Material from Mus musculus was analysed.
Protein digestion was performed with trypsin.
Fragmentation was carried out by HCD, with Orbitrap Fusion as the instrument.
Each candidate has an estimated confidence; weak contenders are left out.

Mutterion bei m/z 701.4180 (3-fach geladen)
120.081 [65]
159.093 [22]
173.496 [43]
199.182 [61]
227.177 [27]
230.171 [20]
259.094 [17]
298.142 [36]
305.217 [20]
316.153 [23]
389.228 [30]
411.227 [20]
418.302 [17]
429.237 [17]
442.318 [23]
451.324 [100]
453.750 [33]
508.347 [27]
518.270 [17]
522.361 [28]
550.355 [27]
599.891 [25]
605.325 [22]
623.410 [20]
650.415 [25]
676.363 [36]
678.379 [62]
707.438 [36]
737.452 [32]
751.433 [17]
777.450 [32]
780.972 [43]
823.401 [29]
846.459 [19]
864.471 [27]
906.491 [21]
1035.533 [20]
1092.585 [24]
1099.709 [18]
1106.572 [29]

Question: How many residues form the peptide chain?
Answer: The peptide has 13 residues.

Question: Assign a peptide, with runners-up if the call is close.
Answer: IIDSLFNTVTDK(tmtpro)K(tmtpro)
Confidence: confident, 99%

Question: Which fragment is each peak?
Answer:
immonium F 120.08
a2 199.18
b2 227.18
IDS-H2O internal 298.14
cleaved tag 305.22
IDS internal 316.15
b4-H2O 411.23
b4 429.24
y2 2+ 442.32
y1 451.32
y4 2+ 550.36
y5 2+ 599.89
y6 2+ 650.42
y7 2+ 707.44
y8 2+ 780.97
y4 1099.71

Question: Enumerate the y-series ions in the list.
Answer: y1, y2, y4, y5, y6, y7 and y8.

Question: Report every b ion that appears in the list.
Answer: b2 and b4.

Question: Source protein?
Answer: UDP-glucose 6-dehydrogenase (Ugdh, O70475), residues 318 to 330.